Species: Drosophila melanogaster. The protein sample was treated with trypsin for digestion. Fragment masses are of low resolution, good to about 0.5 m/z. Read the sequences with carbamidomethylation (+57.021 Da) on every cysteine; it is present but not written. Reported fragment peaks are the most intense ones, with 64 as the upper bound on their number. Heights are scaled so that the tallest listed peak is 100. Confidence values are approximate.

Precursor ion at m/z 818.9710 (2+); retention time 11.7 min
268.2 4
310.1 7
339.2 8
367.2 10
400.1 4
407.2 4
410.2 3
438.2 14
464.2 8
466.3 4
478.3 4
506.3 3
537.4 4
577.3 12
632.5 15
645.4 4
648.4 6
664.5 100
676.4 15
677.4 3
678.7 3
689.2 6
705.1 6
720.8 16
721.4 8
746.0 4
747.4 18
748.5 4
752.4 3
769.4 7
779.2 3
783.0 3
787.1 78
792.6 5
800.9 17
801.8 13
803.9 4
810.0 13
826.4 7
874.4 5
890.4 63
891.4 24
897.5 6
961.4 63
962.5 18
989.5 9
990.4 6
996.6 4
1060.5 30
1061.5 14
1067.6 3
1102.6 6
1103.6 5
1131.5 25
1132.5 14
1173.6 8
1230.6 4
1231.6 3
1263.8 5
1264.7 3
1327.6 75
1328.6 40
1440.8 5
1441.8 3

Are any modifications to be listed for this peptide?
Yes. Modification entry: oxidation on M13.

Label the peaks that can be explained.
* 464.2 = y4
* 890.4 = y8
* 961.4 = y9
* 1060.5 = y10
* 1131.5 = y11
* 1230.6 = y12
* 1327.6 = y13
* 664.5 = y13++
* 1440.8 = y14
* 720.8 = y14++
* 769.4 = y15++
* 310.1 = b3
* 407.2 = b4
* 506.3 = b5
* 577.3 = b6
* 676.4 = b7
* 747.4 = b8
* 1173.6 = b12
* 826.4 = b9-H2O
* 478.3 = a5
* 648.4 = a7
* 810.0 = parent-H2O++
* 677.4 = b7 M+1
* 748.5 = b8 M+1
* 891.4 = y8 M+1
* 962.5 = y9 M+1
* 1061.5 = y10 M+1
* 1132.5 = y11 M+1
* 1231.6 = y12 M+1
* 1328.6 = y13 M+1
* 1441.8 = y14 M+1

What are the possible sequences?
VPIPVAVAPTLDM(ox)GLK (confidence 99%)

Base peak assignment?
Peak m/z 664.5 -> y13++: the last 13 residues (PVAVAPTLDMGLK), charge 2+.